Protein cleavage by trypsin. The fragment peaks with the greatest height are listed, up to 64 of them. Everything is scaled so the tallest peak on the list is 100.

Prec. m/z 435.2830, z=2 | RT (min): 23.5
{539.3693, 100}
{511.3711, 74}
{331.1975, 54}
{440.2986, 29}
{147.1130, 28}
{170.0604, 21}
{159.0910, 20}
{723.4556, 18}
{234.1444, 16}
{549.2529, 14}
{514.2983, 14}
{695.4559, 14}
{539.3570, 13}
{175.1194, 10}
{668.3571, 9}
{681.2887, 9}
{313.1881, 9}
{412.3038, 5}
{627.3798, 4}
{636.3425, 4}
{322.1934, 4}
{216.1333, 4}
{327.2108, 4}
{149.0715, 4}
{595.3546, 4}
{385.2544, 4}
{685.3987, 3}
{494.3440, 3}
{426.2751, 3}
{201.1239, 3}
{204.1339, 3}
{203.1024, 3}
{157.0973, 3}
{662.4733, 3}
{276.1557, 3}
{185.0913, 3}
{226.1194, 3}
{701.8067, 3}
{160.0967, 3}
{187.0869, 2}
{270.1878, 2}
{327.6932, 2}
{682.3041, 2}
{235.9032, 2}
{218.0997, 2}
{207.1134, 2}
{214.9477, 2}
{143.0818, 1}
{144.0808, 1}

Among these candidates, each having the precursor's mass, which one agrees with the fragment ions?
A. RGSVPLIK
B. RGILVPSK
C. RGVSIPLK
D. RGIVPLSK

B, peptide RGILVPSK.

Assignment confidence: 95%
Interpreted peaks: 147.11 y1, 234.14 y2, 331.20 y3, 327.21 b3, 440.30 b4, 539.37 b5, 270.19 b5^2+, 723.46 b7, 216.13 y2-18, 313.19 y3-18, 695.46 y7-18, 412.30 a4, 511.37 a5, 426.28 parent-18^2+, 157.10 PS-28 internal, 185.09 PS internal